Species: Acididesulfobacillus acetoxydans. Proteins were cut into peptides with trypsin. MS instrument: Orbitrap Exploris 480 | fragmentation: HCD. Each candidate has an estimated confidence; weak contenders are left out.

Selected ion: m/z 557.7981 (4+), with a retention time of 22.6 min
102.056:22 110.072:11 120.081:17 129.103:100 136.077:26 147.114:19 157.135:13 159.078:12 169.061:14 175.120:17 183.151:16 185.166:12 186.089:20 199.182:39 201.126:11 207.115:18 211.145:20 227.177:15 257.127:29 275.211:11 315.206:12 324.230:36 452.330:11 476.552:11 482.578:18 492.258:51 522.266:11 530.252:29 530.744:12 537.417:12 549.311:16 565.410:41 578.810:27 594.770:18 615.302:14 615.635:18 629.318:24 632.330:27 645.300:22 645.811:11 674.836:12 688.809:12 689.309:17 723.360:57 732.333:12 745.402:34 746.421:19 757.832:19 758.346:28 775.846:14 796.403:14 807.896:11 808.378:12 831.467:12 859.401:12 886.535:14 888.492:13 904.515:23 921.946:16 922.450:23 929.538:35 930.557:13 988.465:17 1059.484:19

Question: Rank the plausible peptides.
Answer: KIPILLSSSTEAETEHPYGR
Estimated confidence: 99%
Next best: none

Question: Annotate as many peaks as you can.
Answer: 175.12 = y1 | 492.26 = y4 | 629.32 = y5 | 758.35 = y6 | 859.40 = y7 | 988.47 = y8 | 1059.48 = y9 | 530.25 = y9^2+ | 594.77 = y10^2+ | 645.30 = y11^2+ | 688.81 = y12^2+ | 732.33 = y13^2+ | 775.85 = y14^2+ | 452.33 = b4 | 565.41 = b5 | 537.42 = a5 | 324.23 = IPI internal | 102.06 = immonium E | 110.07 = immonium H | 136.08 = immonium Y | 689.31 = y12^2+ iso1

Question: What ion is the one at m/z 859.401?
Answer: You are looking at y7 at m/z 859.401, which corresponds to the last 7 residues (TEHPYGR), charge 1+.